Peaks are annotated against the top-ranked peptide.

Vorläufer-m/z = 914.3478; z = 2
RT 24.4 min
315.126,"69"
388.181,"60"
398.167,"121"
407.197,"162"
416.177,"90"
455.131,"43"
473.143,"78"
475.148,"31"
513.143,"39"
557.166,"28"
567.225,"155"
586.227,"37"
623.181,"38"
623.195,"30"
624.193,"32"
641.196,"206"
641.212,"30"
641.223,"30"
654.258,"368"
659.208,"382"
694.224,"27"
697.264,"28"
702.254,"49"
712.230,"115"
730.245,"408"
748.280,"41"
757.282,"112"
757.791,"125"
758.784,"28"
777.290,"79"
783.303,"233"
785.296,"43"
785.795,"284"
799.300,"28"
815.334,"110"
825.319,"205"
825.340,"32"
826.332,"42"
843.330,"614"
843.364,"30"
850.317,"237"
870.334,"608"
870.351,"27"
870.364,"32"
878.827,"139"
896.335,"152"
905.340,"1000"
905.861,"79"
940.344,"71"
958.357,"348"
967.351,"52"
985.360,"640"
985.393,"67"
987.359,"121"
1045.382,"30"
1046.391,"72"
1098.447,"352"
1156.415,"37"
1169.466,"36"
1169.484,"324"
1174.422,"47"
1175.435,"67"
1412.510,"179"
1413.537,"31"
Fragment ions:
| m/z | ion |
|---|---|
| 407.20 | y3 |
| 567.23 | y4 |
| 654.26 | y5 |
| 783.30 | y6 |
| 870.33 | y7 |
| 985.36 | y8 |
| 1098.45 | y9 |
| 1169.48 | y10 |
| 1412.51 | y11 |
| 757.28 | y12^2+ |
| 785.80 | y13^2+ |
| 850.32 | y14^2+ |
| 878.83 | y15^2+ |
| 315.13 | b4 |
| 416.18 | b5 |
| 659.21 | b6 |
| 730.25 | b7 |
| 843.33 | b8 |
| 958.36 | b9 |
| 1045.38 | b10 |
| 1174.42 | b11 |
| 967.35 | y8-H2O |
| 748.28 | y12-H2O^2+ |
| 777.29 | y13-NH3^2+ |
| 398.17 | b5-H2O |
| 641.20 | b6-H2O |
| 712.23 | b7-H2O |
| 825.32 | b8-H2O |
| 940.34 | b9-H2O |
| 1156.42 | b11-H2O |
| 388.18 | a5 |
| 702.25 | a7 |
| 815.33 | a8 |
| 905.34 | precursor-H2O^2+ |
| 473.14 | int. GTY[+79.9663]A |
| 757.79 | y12^2+ M+1 |
| 1175.44 | b11 M+1 |
Suggested sequence: AGEGTY[+79.9663]ALDSESC[+57.0215]MEK (99%)
Mods: phosphorylation on Y6 and carbamidomethylation on C13 | Chemical formula: C70H111N18O33PS2 | Theoretical neutral mass: 1826.6740 Da | Error: +3.9 ppm | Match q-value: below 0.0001

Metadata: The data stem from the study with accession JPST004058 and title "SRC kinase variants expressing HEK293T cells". Sample source (organism): Homo sapiens. Sample conditions: strain: HEK293T; material: cell lysate; extract: TiO2 phosphopeptide enrichment. The protease here was trypsin.